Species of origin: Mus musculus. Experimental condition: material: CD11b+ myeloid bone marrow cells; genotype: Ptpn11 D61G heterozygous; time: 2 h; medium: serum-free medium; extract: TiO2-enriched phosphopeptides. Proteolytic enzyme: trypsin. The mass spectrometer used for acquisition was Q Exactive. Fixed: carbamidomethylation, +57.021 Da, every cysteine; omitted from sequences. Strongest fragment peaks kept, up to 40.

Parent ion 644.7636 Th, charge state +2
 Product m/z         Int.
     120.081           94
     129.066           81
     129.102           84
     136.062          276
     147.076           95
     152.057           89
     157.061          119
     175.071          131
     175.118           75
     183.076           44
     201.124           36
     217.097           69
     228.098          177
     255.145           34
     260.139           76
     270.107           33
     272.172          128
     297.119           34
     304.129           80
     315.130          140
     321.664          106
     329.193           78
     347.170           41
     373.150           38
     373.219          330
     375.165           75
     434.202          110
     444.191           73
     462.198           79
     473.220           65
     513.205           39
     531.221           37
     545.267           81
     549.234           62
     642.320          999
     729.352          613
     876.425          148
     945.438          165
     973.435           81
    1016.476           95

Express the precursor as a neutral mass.
From (m/z − 1.00728) × 2 we get 1287.513 Da.

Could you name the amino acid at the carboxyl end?
That is arginine (R).

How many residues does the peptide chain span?
Peptide length = 12 residues.

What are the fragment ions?
175.118 -> y1+ +R, 272.172 -> y2+ +P, 373.219 -> y3+ +T, 545.267 -> y5+ +GD, 642.320 -> y6+ +P, 321.664 -> y6++, 729.352 -> y7+ +S, 876.425 -> y8+ +F, 175.071 -> b2+ +SS, 255.145 -> y2-NH3+, 945.438 -> y9-H3PO4+, 473.220 -> y9-H3PO4++, 513.205 -> y9-H2O++, 1016.476 -> y10-H3PO4+, 157.061 -> b2-H2O+, 228.098 -> b3-H2O+, 315.130 -> b4-H3PO4+, 462.198 -> b5-H3PO4+, 549.234 -> b6-H3PO4+, 147.076 -> a2+, 270.107 -> int PGD, 120.081 -> imm F

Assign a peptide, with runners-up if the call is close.
1. SSAS(ph)FSPGDTPR: high, 99%

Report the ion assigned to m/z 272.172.
m/z 272.172: y2+, the last 2 residues (PR), charge 1+.

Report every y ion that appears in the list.
y1, y2, y3, y5, y6, y7 and y8.

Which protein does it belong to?
Coiled-coil domain-containing protein 88B (Ccdc88b, Q4QRL3), residues 1410 to 1421.